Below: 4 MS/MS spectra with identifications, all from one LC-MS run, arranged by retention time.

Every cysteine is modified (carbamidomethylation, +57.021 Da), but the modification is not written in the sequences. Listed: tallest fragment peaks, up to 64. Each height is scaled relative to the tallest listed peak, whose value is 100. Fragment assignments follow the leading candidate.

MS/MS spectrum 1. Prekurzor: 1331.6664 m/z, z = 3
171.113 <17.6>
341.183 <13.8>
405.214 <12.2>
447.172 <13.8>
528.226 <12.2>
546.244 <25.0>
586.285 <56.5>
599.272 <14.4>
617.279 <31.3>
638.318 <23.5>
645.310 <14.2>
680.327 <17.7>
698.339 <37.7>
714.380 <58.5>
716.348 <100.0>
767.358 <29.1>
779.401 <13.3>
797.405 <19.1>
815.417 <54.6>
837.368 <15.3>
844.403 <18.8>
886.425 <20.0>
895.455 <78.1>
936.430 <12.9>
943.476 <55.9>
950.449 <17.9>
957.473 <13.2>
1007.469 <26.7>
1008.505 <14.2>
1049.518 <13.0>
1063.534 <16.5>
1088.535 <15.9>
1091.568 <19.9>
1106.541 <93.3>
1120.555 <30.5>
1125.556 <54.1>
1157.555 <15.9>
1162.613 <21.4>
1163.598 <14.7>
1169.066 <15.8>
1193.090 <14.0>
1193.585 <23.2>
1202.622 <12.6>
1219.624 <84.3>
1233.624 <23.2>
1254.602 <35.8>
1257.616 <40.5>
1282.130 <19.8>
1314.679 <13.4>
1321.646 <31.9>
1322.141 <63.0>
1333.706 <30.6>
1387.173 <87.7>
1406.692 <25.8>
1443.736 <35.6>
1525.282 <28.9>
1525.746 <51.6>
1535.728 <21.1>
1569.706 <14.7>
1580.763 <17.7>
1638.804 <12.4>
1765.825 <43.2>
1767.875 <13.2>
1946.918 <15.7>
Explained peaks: 586.285 -> y6+, 714.380 -> y7+ +K, 886.425 -> y9+ +GD, 957.473 -> y10+ +A, 1125.556 -> y12+ +PA, 1254.602 -> y13+ +E, 1569.706 -> y16+ +AED, 1765.825 -> y18+ +PV, 1169.066 -> y23++, 1387.173 -> y27++, 1443.736 -> y28++ +L, 1638.804 -> y31++ +VQY, 1767.875 -> y33++ +EE, 171.113 -> b2+ +VA, 716.348 -> b7+, 815.417 -> b8+ +V, 943.476 -> b9+ +Q, 1106.541 -> b10+ +Y, 1219.624 -> b11+ +L, 1162.613 -> b21++, 1321.646 -> y26-H2O++, 1322.141 -> y26-NH3++, 1580.763 -> y30-NH3++, 698.339 -> b7-H2O+, 797.405 -> b8-H2O+, 1088.535 -> b10-H2O+, 341.183 -> internal-DKP, 405.214 -> internal-QYL, 447.172 -> internal-STEE, 638.318 -> internal-PPESQV
Candidates, best first:
- VAVSTEEVQYLIPPESQVEKPVAEDEPAAGDKPAAAEQ with an M+1 precursor	highly likely, 90%
Chemical formula: C174H275N43O64
Source protein: Coiled-coil domain-containing protein 32 (CCDC32, Q9BV29)
Location: 148-185
Species: Homo sapiens
Residues whose order the peaks leave open: V1-A2, V3-T5, I12-E15, S16-K20, A23-D25, P27-A28, G30-D31, P33-Q38

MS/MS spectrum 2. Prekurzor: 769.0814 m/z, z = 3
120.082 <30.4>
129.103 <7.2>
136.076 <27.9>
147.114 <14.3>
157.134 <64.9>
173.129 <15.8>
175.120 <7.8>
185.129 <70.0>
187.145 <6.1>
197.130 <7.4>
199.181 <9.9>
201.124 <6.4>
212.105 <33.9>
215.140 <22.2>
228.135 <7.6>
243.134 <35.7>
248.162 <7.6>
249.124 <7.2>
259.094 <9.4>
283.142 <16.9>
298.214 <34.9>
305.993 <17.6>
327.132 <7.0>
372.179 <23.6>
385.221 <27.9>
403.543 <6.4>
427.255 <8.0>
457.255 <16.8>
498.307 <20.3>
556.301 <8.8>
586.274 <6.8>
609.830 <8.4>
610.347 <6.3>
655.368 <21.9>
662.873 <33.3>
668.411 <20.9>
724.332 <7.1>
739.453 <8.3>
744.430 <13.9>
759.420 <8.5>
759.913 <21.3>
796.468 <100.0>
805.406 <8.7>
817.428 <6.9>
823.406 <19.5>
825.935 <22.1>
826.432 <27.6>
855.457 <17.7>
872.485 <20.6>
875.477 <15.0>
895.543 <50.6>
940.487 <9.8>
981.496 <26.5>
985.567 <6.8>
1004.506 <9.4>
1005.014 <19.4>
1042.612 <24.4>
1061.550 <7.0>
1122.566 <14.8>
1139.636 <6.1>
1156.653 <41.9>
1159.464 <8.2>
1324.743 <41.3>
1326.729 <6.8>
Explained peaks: 147.114 -> y1+ +K, 248.162 -> y2+ +T, 385.221 -> y3+ +H, 498.307 -> y4+ +I, 668.411 -> y6+ +GI, 739.453 -> y7+ +A, 796.468 -> y8+ +G, 895.543 -> y9+ +V, 1042.612 -> y10+ +F, 1156.653 -> y11+ +N, 1324.743 -> y13+ +PA, 662.873 -> y13++, 825.935 -> y16++ +DPN, 875.477 -> y17++ +V, 1004.506 -> y19++ +EE, 185.129 -> b2+ +AL, 298.214 -> b3+ +L, 427.255 -> b4+ +E, 556.301 -> b5+ +E, 655.368 -> b6+ +V, 981.496 -> b9+ +DPN, 129.103 -> y1-H2O+, 1139.636 -> y11-NH3+, 759.420 -> y15-H2O++, 759.913 -> y15-NH3++, 817.428 -> y16-NH3++, 157.134 -> a2+, 212.105 -> internal-PN, 215.140 -> internal-LE-CO, 228.135 -> internal-VGA, 243.134 -> internal-LE, 259.094 -> internal-EE, 283.142 -> internal-NPA, 327.132 -> internal-DPN, 372.179 -> internal-LEE, 120.082 -> imm(F), 826.432 -> y16++ isotope, 1005.014 -> y19++ isotope
Candidates, best first:
- ALLEEVDPNPANFVGAGIIHTK	almost certain, 99%
Chemical formula: C104H165N27O32
Source protein: AP-2 complex subunit alpha-2 (AP2A2, O94973)
Location: 876-897
Species: Homo sapiens
Residues whose order the peaks leave open: A1-L2, D7-N9, P10-A11, G17-I18

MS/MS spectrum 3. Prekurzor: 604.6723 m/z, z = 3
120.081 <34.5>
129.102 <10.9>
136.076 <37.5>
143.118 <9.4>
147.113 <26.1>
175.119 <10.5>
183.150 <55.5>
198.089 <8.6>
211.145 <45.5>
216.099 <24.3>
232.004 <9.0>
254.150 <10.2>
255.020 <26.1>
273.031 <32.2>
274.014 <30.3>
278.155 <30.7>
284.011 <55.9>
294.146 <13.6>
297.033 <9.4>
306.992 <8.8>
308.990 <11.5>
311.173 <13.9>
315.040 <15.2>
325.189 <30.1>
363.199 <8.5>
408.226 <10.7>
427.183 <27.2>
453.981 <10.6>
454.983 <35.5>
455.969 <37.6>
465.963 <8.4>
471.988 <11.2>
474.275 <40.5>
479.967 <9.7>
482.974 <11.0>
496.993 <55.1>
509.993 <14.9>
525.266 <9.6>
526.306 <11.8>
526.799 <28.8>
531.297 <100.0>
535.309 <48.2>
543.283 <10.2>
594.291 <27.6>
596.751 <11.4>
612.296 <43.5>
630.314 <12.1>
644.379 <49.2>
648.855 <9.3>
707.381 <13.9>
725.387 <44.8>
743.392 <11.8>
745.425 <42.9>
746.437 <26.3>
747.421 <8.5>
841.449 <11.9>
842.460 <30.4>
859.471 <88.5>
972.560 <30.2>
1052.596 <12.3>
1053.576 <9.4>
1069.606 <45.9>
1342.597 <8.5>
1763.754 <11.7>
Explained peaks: 147.113 -> y1+ +K, 278.155 -> y2+ +M, 474.275 -> y4+ +PV, 531.297 -> y5+ +G, 644.379 -> y6+ +L, 745.425 -> y7+ +T, 859.471 -> y8+ +N, 972.560 -> y9+ +L, 1069.606 -> y10+ +P, 535.309 -> y10++, 842.460 -> y16++, 216.099 -> b2+ +QS, 543.283 -> b5+ +IDV, 630.314 -> b6+ +S, 743.392 -> b7+ +L, 129.102 -> y1-H2O+, 841.449 -> y8-H2O+, 1052.596 -> y10-NH3+, 526.306 -> y10-H2O++, 526.799 -> y10-NH3++, 198.089 -> b2-H2O+, 311.173 -> b3-H2O+, 427.183 -> b4-NH3+, 525.266 -> b5-H2O+, 612.296 -> b6-H2O+, 725.387 -> b7-H2O+, 183.150 -> internal-LP-CO, 211.145 -> internal-LP, 254.150 -> internal-GPV, 325.189 -> internal-PLN
Candidates, best first:
- QSIDVSLPLNTLGPVMK	almost certain, 99%
Chemical formula: C80H138N20O25S
Source protein: AP-2 complex subunit beta (AP2B1, P63010)
Location: 780-796
Species: Homo sapiens
Residues whose order the peaks leave open: I3-V5, P14-V15

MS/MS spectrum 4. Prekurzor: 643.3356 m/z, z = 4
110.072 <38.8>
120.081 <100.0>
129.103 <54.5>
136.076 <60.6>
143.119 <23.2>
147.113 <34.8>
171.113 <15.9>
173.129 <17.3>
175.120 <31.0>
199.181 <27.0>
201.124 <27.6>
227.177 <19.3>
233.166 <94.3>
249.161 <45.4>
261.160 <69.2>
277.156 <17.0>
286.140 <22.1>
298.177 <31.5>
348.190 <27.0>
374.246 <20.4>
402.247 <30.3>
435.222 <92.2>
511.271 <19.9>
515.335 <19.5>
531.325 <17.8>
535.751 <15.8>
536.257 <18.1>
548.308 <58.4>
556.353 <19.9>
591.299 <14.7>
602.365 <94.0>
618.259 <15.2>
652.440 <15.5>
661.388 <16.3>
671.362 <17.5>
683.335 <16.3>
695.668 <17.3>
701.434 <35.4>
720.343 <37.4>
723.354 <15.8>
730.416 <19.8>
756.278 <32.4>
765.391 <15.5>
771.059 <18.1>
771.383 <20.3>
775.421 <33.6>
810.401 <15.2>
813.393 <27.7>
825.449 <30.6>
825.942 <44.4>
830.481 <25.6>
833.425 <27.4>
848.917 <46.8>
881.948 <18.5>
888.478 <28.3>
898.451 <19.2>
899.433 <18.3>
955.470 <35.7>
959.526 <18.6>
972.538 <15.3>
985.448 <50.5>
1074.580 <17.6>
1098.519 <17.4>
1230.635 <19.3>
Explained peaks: 147.113 -> y1+ +K, 348.190 -> y3+ +SN, 435.222 -> y4+ +S, 548.308 -> y5+ +L, 661.388 -> y6+ +L, 775.421 -> y7+ +N, 1074.580 -> y10+ +EAV, 261.160 -> b2+ +IF, 374.246 -> b3+ +L, 813.393 -> b14++, 848.917 -> b15++ +A, 898.451 -> b16++ +V, 955.470 -> b17++ +N, 129.103 -> y1-H2O+, 233.166 -> a2+, 110.072 -> imm(H), 120.081 -> imm(F)
Candidates, best first:
- IFLLGHDIDFGHMEAVNLLSSNK	almost certain, 98%
Chemical formula: C116H180N30O34S
Source protein: AP-2 complex subunit alpha-1 (AP2A1, O95782)
Location: 65-87
Species: Homo sapiens
Residues whose order the peaks leave open: I1-F2, L4-M13, S21-N22

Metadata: Sample: Homo sapiens. Which fragmentation method? HCD.